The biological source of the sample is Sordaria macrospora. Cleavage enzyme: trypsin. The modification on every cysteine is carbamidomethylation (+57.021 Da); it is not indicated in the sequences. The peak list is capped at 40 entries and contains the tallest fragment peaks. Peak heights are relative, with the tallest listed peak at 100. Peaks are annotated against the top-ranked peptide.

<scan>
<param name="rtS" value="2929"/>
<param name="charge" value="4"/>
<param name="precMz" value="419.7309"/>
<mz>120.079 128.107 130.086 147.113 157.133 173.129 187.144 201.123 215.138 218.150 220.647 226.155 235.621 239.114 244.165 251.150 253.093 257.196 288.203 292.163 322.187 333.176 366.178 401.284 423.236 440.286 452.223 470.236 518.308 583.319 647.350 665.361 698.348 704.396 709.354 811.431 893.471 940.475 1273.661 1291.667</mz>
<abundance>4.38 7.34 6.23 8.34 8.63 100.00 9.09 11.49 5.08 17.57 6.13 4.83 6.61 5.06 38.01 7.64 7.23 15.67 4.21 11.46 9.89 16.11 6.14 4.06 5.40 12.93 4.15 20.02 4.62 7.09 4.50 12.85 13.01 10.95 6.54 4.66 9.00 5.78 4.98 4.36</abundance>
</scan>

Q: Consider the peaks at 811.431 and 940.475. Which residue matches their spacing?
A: With a residue mass of 129.043, glutamate (E) matches the gap of 129.044.

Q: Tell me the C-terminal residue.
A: Lysine, written K.

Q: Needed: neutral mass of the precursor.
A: Applying (m/z − 1.00728) × 4 yields 1674.894 Da.

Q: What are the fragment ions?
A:
* 147.113 = y1 +K
* 218.150 = y2 +A
* 333.176 = y3 +N[Deamidated]
* 470.236 = y4 +H
* 235.621 = y4^2+
* 583.319 = y5 +I
* 292.163 = y5^2+
* 698.348 = y6 +D
* 811.431 = y7 +I
* 940.475 = y8 +E
* 1291.667 = y11 +HTL
* 201.123 = b2 +SI
* 130.086 = y1-17
* 452.223 = y4-18
* 1273.661 = y11-18
* 173.129 = a2
* 244.165 = a3
* 187.144 = int. TL-28
* 215.138 = int. TL
* 239.114 = int. HT
* 251.150 = int. LH
* 253.093 = int. HN[Deamidated]
* 322.187 = int. ALH
* 366.178 = int. DIH
* 423.236 = int. ALHT

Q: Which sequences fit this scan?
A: SIALHTLEIDIHN[Deamidated]AK
Match probability: 99%

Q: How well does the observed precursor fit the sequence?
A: Theory gives m/z 419.7308; the error is then +0.2 ppm.

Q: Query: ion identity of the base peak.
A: The peak at m/z 173.129 is the ion a2, which here means the first 2 residues (SI), charge 1+, minus CO.

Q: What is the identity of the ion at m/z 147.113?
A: The annotation at m/z 147.113 is y1, which stands for the last residue (K), charge 1+.